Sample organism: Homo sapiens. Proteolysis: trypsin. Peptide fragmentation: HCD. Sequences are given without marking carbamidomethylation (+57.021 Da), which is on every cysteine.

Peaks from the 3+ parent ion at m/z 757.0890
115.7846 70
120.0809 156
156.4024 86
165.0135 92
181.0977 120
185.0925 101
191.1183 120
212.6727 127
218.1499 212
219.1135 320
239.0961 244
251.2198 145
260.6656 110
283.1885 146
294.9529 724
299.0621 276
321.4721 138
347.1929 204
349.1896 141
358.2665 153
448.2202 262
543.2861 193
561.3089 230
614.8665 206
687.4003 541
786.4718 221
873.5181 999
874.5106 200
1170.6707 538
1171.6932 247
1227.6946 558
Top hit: FAASALPSPTVGPSLSVVQLEAK 90%
Theoretical neutral mass: 2268.2365 Da
Cleavages seen: 9 of 22
Protein match: Trinucleotide repeat-containing gene 18 protein (TNRC18, O15417)
Protein positions: 1871-1893
Order not shown by the fragments: F1-A2, A3-A5, P7-V11, P13-S16, V18-L20, A22-K23
Fragment matches: 120.0809 immonium F, 185.0925 internal PS, 191.1183 a2, 218.1499 y2, 219.1135 b2, 347.1929 y3, 448.2202 b5, 543.2861 b6-H2O, 561.3089 b6, 687.4003 y6, 786.4718 y7, 1170.6707 y11, 1227.6946 y12